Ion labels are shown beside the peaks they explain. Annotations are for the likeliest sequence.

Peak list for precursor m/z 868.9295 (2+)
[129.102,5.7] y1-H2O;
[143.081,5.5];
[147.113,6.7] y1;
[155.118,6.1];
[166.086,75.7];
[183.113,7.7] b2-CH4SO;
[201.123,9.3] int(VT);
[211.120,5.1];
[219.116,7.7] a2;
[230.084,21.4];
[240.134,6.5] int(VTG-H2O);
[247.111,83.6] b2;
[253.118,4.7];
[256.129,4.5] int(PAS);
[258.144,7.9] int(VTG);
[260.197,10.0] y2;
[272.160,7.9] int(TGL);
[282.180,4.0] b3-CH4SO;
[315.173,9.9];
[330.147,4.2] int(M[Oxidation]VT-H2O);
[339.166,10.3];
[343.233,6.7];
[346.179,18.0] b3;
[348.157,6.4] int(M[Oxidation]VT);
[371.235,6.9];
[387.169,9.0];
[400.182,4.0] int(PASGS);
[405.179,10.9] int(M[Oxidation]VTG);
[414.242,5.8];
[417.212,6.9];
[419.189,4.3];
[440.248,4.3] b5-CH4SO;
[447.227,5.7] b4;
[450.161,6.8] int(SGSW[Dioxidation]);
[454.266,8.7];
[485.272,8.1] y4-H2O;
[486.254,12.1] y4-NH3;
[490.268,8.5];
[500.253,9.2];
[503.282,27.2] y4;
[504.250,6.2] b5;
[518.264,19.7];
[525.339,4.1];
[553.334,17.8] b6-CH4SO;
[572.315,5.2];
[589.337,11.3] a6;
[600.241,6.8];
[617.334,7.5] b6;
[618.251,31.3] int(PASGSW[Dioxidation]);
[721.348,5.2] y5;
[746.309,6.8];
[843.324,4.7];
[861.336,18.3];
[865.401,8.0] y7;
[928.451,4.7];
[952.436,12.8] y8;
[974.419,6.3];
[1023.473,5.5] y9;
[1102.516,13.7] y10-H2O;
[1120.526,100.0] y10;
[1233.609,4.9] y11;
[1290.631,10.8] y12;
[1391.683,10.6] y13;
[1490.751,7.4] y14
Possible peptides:
- VM[Oxidation]VTGLPASGSW[Dioxidation]QDLK 90%
Precursor error: -0.4 ppm | Intensity explained: 65% | Cleavages seen: 12 of 15 | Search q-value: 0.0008 | Taxon: Drosophila melanogaster | Measured neutral mass: 1735.844 Da

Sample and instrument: The sample originates from Drosophila melanogaster. Proteolysis was carried out with trypsin. Tandem mass spectra were obtained on Q Exactive by means of HCD fragmentation.